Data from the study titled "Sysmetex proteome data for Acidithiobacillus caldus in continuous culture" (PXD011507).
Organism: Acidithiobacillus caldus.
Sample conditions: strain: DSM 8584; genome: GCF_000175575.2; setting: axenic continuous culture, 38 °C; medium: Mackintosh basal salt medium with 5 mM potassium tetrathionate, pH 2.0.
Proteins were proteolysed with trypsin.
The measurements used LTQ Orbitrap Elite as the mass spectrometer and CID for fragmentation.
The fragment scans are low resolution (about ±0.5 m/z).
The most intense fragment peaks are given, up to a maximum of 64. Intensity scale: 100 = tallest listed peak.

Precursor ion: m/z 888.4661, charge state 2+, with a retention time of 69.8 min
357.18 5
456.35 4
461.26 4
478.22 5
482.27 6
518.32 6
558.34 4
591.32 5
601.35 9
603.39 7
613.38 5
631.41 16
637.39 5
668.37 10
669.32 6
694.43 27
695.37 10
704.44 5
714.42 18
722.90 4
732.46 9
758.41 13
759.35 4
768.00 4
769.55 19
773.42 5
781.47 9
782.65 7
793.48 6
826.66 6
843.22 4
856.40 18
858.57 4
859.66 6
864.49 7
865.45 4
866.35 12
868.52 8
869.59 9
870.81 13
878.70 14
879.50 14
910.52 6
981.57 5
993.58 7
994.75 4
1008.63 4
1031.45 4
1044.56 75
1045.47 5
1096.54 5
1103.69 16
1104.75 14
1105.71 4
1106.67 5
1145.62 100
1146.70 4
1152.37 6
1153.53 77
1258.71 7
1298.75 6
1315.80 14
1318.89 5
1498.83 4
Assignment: IFAEGITPEQVIAEMK 99%
Molecular formula: C80H130N18O25S | Theoretical neutral mass: 1774.9175 Da | Mass error: +0.1 ppm | Intensity explained: 42% | Bonds covered: 8 of 15 | Protein: NADH-quinone oxidoreductase subunit F (BAE27_00285, A0A1E7YTN6) | Location: 34-49 | Observed mass: 1774.918 Da | Order taken from the database: I1-F2, P8-V11, A13-K16
Peak assignments:
357.18 5 n/a
456.35 4 n/a
461.26 4 n/a
478.22 5 y4
482.27 6 n/a
518.32 6 b5
558.34 4 n/a
591.32 5 y5
601.35 9 n/a
603.39 7 a6
613.38 5 b6-H2O
631.41 16 b6
637.39 5 n/a
668.37 10 n/a
669.32 6 n/a
694.43 27 n/a
695.37 10 n/a
704.44 5 a7
714.42 18 b7-H2O
722.90 4 y13(2+)
732.46 9 b7
758.41 13 y14(2+)
759.35 4 n/a
768.00 4 n/a
769.55 19 n/a
773.42 5 n/a
781.47 9 n/a
782.65 7 n/a
793.48 6 n/a
826.66 6 n/a
843.22 4 n/a
856.40 18 n/a
858.57 4 n/a
859.66 6 n/a
864.49 7 n/a
865.45 4 n/a
866.35 12 n/a
868.52 8 n/a
869.59 9 n/a
870.81 13 n/a
878.70 14 n/a
879.50 14 precursor-H2O(2+)
910.52 6 n/a
981.57 5 n/a
993.58 7 n/a
994.75 4 n/a
1008.63 4 n/a
1031.45 4 n/a
1044.56 75 y9
1045.47 5 y9 M+1
1096.54 5 n/a
1103.69 16 n/a
1104.75 14 n/a
1105.71 4 n/a
1106.67 5 n/a
1145.62 100 y10
1146.70 4 y10 M+1
1152.37 6 n/a
1153.53 77 n/a
1258.71 7 y11
1298.75 6 n/a
1315.80 14 y12
1318.89 5 n/a
1498.83 4 n/a